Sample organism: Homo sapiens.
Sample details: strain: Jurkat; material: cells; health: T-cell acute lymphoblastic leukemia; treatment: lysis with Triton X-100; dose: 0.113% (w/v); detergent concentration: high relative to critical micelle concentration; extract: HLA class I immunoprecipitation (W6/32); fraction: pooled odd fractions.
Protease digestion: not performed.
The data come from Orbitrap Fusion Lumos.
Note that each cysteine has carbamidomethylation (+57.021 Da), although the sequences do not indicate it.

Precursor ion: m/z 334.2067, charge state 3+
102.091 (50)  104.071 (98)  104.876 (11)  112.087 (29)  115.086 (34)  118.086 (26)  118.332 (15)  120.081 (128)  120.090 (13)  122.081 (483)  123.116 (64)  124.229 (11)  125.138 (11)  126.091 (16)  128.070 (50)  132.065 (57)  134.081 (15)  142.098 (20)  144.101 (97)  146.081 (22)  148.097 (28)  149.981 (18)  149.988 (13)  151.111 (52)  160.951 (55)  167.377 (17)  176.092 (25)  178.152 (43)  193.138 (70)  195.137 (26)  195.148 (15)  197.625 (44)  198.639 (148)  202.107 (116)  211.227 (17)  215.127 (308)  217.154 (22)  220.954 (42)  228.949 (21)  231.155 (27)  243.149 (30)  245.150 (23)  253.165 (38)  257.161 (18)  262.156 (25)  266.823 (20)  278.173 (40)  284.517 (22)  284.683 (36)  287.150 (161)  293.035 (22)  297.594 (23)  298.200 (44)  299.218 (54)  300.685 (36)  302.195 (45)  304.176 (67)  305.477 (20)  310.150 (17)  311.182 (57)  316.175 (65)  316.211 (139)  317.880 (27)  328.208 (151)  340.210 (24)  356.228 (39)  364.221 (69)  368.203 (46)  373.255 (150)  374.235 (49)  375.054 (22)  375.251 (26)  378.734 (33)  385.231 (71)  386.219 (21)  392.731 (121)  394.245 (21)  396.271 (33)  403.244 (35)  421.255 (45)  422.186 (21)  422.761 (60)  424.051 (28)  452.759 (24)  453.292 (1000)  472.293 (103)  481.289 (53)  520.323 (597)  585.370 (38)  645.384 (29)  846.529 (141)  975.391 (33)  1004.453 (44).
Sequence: GPRGIFRVV (very strong)
Modifications: none
Matched intensity: 40%
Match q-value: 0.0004
Protein: Cadherin-related family member 1 (CDHR1, Q96JP9)
Location: 401-409
Protein's organism: Homo sapiens
Precursor neutral mass: 999.598 Da
Assigned peaks: 112.087 immonium R-NH3, 118.086 y1, 120.081 immonium F, 176.092 b4-NH3++, 217.154 y2, 311.182 b3, 340.210 a4, 356.228 y3-NH3, 368.203 b4, 373.255 y3, 392.731 b7++, 403.244 int FRV, 453.292 a5, 472.293 y8++, 481.289 b5, 520.323 y4, 846.529 y7